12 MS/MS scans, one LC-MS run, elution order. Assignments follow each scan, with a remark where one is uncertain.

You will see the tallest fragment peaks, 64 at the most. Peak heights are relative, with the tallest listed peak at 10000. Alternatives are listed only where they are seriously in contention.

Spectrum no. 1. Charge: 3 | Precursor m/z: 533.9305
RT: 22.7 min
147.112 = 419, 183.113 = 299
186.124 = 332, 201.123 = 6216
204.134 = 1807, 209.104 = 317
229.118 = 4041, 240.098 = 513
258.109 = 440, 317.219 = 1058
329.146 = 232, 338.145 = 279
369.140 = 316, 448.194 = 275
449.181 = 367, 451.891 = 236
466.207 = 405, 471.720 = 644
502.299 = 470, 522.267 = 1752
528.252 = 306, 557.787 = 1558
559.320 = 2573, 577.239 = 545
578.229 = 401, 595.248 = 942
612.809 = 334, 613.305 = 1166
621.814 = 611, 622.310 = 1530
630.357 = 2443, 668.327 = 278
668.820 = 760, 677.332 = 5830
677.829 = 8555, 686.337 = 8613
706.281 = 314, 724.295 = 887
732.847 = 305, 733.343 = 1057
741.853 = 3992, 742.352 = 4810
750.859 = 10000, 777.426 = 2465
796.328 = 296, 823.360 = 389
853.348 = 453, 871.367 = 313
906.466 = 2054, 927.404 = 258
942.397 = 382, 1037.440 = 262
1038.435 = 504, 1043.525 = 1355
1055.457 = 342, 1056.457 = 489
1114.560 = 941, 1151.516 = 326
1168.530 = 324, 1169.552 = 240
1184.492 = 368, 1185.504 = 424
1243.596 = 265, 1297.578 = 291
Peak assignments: 147.112 [y1], 186.124 [y2-H2O], 201.123 [a2], 204.134 [y2], 209.104 [internal AH], 229.118 [b2], 240.098 [internal EQ-H2O], 258.109 [internal EQ], 317.219 [y3], 329.146 [internal QQ[Deamidated]A], 338.145 [internal Q[Deamidated]AH], 466.207 [internal QQ[Deamidated]AH], 502.299 [y5], 522.267 [y10++], 528.252 [parent-NH3+++], 557.787 [y11++], 559.320 [y6], 613.305 [y12-H2O++], 622.310 [y12++], 630.357 [y7], 677.332 [y13-H2O++], 677.829 [y13-NH3++], 686.337 [y13++], 741.853 [y14-H2O++], 742.352 [y14-H2O++ isotope], 750.859 [y14++], 777.426 [y8], 823.360 [b7], 906.466 [y9], 1043.525 [y10], 1114.560 [y11], 1243.596 [y12]
Best match: VEQQ[Deamidated]AHEFAGGQLGK [tentative, 55%]; or VEQ[Deamidated]QAHEFAGGQLGK [tentative, 45%]
Source protein: 3-hydroxybutyryl-CoA dehydrogenase (fadB21, A0A0D8FYK9); Observed mass: 1598.770 Da

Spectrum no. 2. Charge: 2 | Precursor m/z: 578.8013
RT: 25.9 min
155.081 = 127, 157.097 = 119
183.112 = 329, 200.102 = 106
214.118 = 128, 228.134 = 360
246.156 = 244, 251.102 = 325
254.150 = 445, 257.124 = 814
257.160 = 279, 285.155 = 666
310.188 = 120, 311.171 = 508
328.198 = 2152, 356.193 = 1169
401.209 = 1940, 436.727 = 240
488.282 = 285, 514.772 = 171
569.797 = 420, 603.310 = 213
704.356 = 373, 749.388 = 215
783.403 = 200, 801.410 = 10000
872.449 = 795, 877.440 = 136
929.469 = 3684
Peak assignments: 157.097 [internal GV], 214.118 [internal GVG], 228.134 [b3], 246.156 [y2], 257.160 [a4], 285.155 [b4], 328.198 [a5], 356.193 [b5], 401.209 [y7++], 436.727 [y8++], 488.282 [y4], 514.772 [y10++], 569.797 [parent-H2O++], 603.310 [y5], 704.356 [y6], 783.403 [y7-H2O], 801.410 [y7], 872.449 [y8], 929.469 [y9]
Best match: AGVGAPTDLEAR [confident, 99%]
Intensity explained: 88%; Source protein: Cytochrome c oxidase subunit 1 (ctaD2, A0A0D8FS82); Observed mass: 1155.588 Da; Stretches of unproven order: A1-G2, L9-E10, A11-R12

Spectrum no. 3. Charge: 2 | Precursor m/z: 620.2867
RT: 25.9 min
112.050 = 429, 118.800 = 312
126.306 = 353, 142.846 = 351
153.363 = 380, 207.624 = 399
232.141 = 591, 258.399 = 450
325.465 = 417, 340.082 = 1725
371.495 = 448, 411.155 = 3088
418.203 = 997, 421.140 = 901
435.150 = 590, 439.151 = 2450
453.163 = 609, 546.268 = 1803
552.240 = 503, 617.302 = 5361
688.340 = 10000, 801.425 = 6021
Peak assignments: 232.141 [y2], 340.082 [b3], 411.155 [a4], 418.203 [y4], 421.140 [b4-H2O], 439.151 [b4], 546.268 [y5], 552.240 [b5], 617.302 [y6], 688.340 [y7], 801.425 [y8]
Best match: SC[Trioxidation]TVLAAQADGR [fairly confident, 85%]
Intensity explained: 88%; Source protein: Carbon monoxide dehydrogenase small chain (coxS, A0A0D8FWN7); Observed mass: 1238.559 Da; Stretches of unproven order: S1-T3, A9-D10, G11-R12

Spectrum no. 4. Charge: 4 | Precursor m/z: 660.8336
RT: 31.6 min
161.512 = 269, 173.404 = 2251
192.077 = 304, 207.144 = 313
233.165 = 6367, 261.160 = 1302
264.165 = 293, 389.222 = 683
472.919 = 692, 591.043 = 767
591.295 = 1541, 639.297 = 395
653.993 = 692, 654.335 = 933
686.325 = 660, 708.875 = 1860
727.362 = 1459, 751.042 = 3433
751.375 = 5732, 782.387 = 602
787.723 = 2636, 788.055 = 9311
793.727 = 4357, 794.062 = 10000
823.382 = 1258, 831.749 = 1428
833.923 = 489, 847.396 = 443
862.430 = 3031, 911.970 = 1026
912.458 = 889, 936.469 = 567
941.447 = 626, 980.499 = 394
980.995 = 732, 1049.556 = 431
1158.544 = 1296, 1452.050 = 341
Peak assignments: 233.165 [a2], 261.160 [b2], 389.222 [b3], 472.919 [y13+++], 653.993 [y18+++], 686.325 [y6], 708.875 [y13++], 727.362 [y20+++], 751.042 [y21+++], 751.375 [y21+++ isotope], 793.727 [y22+++], 794.062 [y22+++ isotope], 823.382 [y7], 833.923 [y15++], 862.430 [y16++], 911.970 [y17++], 936.469 [y8], 980.499 [y18++], 980.995 [y18++ isotope], 1049.556 [y9]
Best match: FIQAGYHVGYSPAAQLIHHESASR at M+1 [confident, 99%]
Intensity explained: 65%; Source protein: Hyaluronan synthase (hyaD2, A0A0D8FWF3); Observed mass: 2639.305 Da (M+1 peak); Stretches of unproven order: F1-I2, G5-Y6, Y10-S11, P12-Q15, H19-R24

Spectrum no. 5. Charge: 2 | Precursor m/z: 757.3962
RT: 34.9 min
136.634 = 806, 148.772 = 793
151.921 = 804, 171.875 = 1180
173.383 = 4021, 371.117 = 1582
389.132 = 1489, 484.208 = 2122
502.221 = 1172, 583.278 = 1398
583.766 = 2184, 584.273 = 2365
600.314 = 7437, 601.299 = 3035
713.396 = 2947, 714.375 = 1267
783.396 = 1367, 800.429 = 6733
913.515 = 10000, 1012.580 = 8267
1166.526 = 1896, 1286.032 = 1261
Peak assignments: 371.117 [b4-H2O], 389.132 [b4], 484.208 [b5-H2O], 502.221 [b5], 583.278 [b6-H2O], 600.314 [y5], 713.396 [y6], 714.375 [b7], 783.396 [b8-H2O], 800.429 [y7], 913.515 [y8], 1012.580 [y9]
Best match: DGESIVLSLPAQ[Deamidated]QR [tentative, 45%]; or DGESIVLSLPAQQ[Deamidated]R [tentative, 40%]
Source protein: DUF2017 domain-containing protein (FEAC_26390, A0A0D8FR40); Observed mass: 1512.778 Da

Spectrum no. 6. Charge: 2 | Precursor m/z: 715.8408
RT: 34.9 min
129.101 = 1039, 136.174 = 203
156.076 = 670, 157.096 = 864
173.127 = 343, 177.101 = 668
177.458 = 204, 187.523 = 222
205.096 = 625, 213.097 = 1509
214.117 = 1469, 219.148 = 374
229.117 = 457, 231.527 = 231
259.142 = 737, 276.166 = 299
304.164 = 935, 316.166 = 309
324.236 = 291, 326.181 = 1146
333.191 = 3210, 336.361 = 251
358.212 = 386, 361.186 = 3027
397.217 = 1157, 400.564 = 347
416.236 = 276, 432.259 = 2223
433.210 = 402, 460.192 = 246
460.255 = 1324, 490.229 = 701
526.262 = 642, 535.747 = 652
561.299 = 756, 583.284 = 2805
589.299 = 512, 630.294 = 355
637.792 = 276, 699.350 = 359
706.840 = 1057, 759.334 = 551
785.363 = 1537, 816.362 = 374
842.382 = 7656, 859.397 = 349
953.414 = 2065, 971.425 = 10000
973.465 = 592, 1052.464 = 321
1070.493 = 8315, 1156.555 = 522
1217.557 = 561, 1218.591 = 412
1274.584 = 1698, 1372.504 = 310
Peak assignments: 129.101 [a2], 156.076 [y1], 157.096 [b2], 177.101 [internal GF-CO], 205.096 [internal GF], 213.097 [y2], 214.117 [b3], 229.117 [internal VE], 304.164 [internal VGF], 326.181 [y3], 333.191 [a4], 361.186 [b4], 397.217 [y4], 432.259 [a5], 433.210 [internal GFVE], 460.255 [b5], 526.262 [y5], 535.747 [y11++], 561.299 [a6], 583.284 [y6], 589.299 [b6], 637.792 [y13++], 699.350 [b8-H2O], 706.840 [parent-H2O++], 785.363 [y8], 842.382 [y9], 953.414 [y10-H2O], 971.425 [y10], 1052.464 [y11-H2O], 1070.493 [y11], 1217.557 [y12], 1218.591 [b13], 1274.584 [y13]
Best match: GVGFVEGAMGEAIGH [confident, 99%]
Intensity explained: 88%; Source protein: Neutral endopeptidase (pepO, A0A0D8FS07); Observed mass: 1429.667 Da; Stretches of unproven order: G1-V2, A8-M9

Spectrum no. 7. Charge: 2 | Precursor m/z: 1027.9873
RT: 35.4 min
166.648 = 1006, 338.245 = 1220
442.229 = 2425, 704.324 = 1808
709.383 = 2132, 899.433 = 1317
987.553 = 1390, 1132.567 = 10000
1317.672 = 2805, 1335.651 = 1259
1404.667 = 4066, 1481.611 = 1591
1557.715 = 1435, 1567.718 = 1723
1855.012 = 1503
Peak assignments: 704.324 [y6], 1132.567 [y10], 1404.667 [y13], 1567.718 [y14]
Best match: SSLAEYSGQPFAIGQ[Deamidated]VDER [tentative, 55%]
Observed mass: 2053.960 Da

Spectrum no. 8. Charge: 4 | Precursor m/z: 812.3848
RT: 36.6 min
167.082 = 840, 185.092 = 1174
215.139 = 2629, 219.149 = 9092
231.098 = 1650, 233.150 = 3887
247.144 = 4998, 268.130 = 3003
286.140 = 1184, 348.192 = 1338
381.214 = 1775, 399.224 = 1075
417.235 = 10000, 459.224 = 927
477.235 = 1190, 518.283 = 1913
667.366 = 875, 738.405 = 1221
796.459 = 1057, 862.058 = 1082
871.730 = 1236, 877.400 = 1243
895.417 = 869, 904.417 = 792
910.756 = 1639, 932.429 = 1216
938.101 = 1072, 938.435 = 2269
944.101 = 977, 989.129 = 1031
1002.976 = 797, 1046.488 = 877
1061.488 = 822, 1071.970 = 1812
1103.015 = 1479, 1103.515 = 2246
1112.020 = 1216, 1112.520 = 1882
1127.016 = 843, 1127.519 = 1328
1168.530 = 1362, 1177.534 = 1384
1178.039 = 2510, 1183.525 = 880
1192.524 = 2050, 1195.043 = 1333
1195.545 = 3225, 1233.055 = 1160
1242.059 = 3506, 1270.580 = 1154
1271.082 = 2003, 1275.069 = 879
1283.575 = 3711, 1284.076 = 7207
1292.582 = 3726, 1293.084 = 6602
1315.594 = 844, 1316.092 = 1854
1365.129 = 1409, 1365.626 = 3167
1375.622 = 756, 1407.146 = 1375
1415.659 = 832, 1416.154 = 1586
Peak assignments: 215.139 [y2-H2O], 219.149 [a2], 233.150 [y2], 247.144 [b2], 268.130 [internal TPS-H2O], 286.140 [internal TPS], 348.192 [b3], 399.224 [y4-H2O], 417.235 [y4], 459.224 [b4-H2O], 477.235 [b4], 518.283 [y5], 877.400 [b24+++], 944.101 [b26+++], 1195.043 [b21++], 1195.545 [b21++ isotope], 1315.594 [b24++], 1316.092 [b24++ isotope], 1365.129 [b25++], 1365.626 [b25++ isotope], 1407.146 [b26-NH3++], 1415.659 [b26++], 1416.154 [b26++ isotope]
Best match: FVTEMNSYAQSLGLHHTHYGDPSGVTPSTL [fairly confident, 90%]
Intensity explained: 45%; Source protein: D-alanyl-D-alanine carboxypeptidase (FEAC_08450, A0A0D8FWD0); Observed mass: 3245.510 Da; Stretches of unproven order: F1-V2, M5-D21, P22-G24, P27-S28, T29-L30

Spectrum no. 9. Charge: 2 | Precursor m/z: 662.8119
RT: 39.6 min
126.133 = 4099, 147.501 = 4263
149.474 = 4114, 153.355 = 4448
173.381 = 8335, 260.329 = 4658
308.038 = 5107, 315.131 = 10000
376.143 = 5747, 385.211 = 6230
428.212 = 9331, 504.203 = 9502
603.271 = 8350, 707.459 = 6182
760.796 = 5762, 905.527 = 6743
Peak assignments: 315.131 [b3], 376.143 [y5], 428.212 [b4], 504.203 [y6], 603.271 [y7]
Best match: DAQIFFVQGGGDA [fairly confident, 90%]
Intensity explained: 42%; Source protein: L-lysine--8-amino-7-oxononanoate transaminase (bioK2, A0A0D8FS89); Observed mass: 1323.609 Da; Stretches of unproven order: D1-Q3, G9-A13

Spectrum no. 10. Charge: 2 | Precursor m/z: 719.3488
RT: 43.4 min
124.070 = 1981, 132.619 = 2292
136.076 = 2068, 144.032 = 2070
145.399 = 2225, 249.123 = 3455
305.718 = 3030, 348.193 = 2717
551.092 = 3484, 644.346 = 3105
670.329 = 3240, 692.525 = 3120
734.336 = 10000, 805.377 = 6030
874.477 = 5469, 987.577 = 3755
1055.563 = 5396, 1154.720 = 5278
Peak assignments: 249.123 [b2], 348.193 [b3], 734.336 [y7], 805.377 [y8]
Best match: TFVVGEAPEGFDGL [fairly confident, 85%]
Intensity explained: 32%; Source protein: Putative peptidase (FEAC_01050, A0A0D8FXW7); Observed mass: 1436.683 Da; Stretches of unproven order: T1-F2, V4-E6, P8-L14

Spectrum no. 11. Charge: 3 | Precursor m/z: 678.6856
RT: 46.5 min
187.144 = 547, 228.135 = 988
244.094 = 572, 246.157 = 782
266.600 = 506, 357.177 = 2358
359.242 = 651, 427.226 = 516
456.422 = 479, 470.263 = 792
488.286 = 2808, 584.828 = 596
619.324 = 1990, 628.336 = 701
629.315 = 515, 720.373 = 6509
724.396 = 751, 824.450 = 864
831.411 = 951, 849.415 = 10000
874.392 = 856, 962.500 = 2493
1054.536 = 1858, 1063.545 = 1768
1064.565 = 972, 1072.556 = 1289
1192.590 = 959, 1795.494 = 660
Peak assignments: 228.135 [b2], 244.094 [internal NQ[Deamidated]], 246.157 [y2], 357.177 [b3], 359.242 [y3], 470.263 [b4], 488.286 [y4], 619.324 [y5], 628.336 [b6], 720.373 [y6], 724.396 [b7-NH3], 824.450 [b8-H2O], 831.411 [y7-H2O], 849.415 [y7], 962.500 [y8], 1054.536 [b10-H2O], 1063.545 [y9], 1072.556 [b10], 1192.590 [y10]
Best match: LNQ[Deamidated]IGTLTETLETMELAR [fairly confident, 85%]; or LN[Deamidated]QIGTLTETLETMELAR [doubtful, 10%]
Intensity explained: 87%; Source protein: Enolase (eno, A0A0D8FVC8); Observed mass: 2033.035 Da; Stretches of unproven order: L1-N2, G5-T6, L7-T8, A17-R18

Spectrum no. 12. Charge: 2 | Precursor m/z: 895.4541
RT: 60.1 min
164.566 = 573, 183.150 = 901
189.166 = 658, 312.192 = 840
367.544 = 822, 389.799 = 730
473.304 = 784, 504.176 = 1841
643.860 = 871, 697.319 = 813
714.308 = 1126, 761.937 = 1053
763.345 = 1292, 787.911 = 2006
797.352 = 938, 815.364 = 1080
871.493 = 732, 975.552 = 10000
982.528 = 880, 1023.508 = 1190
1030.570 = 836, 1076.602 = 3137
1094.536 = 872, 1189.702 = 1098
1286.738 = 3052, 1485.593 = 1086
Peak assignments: 312.192 [internal PLT], 504.176 [b5], 643.860 [y12++], 714.308 [b7], 797.352 [b8-H2O], 815.364 [b8], 975.552 [y9], 1076.602 [y10], 1189.702 [y11], 1286.738 [y12]
Best match: FSN[Ammonia-loss]GDPLTPADVVFSLK [doubtful, 35%]
Observed mass: 1788.894 Da

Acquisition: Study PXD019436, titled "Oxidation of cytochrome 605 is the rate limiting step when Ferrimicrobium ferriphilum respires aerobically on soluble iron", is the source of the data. Derived from Ferrimicrobium acidiphilum DSM 19497. The sample: strain: DSM 19497; material: cells. Protease for the digest: trypsin. Instrument: Orbitrap Fusion (fragmentation by HCD).